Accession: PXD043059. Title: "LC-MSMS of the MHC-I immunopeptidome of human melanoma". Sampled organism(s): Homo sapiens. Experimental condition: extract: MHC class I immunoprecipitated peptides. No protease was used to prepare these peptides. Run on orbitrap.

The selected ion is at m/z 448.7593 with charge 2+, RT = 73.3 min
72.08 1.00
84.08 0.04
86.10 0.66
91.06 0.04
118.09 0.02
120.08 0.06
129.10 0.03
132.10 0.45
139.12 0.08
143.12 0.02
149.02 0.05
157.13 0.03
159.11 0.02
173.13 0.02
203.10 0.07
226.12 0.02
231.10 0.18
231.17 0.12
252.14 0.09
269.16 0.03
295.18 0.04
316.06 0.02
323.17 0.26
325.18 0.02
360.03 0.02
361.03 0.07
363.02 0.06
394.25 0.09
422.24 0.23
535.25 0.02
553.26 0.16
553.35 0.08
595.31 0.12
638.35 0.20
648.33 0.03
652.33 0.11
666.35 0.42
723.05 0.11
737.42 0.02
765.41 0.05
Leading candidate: TEIPPGAVI 99%
Monoisotopic mass: 895.5015 Da
Intensity explained: 74%
Backbone bonds with an ion: 4 of 8
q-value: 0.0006
Protein match: Zinc finger and SCAN domain-containing protein 29 (ZSCAN29, Q8IWY8)
Location: 544-552
Taxon: Homo sapiens
Observed mass: 895.504 Da
Order taken from the database: T1-E2, I3-G6
Assigned peaks:
  72.08 imm V
  86.10 imm L/I
  132.10 y1
  203.10 a2
  226.12 int. PGA
  231.10 b2
  231.17 y2
  252.14 int. PPG
  323.17 int. PPGA
  422.24 int. PPGAV
  595.31 b6
  638.35 a7
  666.35 b7